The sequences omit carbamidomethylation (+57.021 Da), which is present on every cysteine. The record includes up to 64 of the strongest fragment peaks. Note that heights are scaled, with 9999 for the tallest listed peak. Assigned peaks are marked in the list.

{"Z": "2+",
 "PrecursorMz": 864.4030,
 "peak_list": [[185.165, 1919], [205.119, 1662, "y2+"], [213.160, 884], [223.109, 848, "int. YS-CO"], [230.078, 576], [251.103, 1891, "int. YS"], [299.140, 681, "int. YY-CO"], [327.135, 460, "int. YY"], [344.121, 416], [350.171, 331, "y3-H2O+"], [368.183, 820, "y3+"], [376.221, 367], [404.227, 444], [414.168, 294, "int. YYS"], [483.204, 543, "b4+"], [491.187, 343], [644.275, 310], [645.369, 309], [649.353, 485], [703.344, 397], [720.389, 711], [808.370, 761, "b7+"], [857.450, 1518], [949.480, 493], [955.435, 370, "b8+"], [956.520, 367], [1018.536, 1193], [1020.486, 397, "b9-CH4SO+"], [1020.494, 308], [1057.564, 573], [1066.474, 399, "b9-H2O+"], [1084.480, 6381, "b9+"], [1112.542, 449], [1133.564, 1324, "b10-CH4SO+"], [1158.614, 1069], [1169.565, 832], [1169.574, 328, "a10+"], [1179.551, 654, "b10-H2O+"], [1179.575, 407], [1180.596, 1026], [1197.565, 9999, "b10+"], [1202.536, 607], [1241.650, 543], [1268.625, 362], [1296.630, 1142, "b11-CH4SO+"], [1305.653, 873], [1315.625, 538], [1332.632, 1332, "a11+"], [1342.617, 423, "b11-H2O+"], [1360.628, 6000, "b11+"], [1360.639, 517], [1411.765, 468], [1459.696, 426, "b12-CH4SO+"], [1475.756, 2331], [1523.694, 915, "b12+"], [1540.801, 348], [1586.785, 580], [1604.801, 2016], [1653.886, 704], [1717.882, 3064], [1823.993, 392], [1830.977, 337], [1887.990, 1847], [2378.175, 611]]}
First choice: M(ox)TPHPVEFELYYSV
How sure: confident
Could also be: none in contention
Bond coverage: 7 of 13
Order not fixed by the main ion series: M1-H4, P5-E7, S13-V14

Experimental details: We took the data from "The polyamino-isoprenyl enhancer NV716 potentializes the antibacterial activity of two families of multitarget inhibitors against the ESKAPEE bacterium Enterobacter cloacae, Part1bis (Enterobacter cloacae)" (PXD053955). The material is from Enterobacter cloacae. Recorded for this sample: strain: ATCC 23355; material: cell lysate; extract: streptavidin enrichment of click-labelled proteins. Protease for the digest: trypsin. Tandem mass spectra were obtained on Q Exactive Plus. The software merged each recognised isotope cluster into one peak at charge 1.